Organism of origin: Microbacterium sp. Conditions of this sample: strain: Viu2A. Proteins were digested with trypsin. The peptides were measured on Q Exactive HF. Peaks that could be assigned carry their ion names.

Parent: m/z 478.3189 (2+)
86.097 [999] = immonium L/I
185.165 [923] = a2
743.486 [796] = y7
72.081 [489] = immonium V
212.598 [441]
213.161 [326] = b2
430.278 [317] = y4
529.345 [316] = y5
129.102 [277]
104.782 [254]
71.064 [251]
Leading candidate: VLTLVIAAR - probable
Formula: C44H82N12O11 | Precursor mass error: +0.7 ppm | Share of listed intensity explained: 77% | Bond coverage: 3 of 8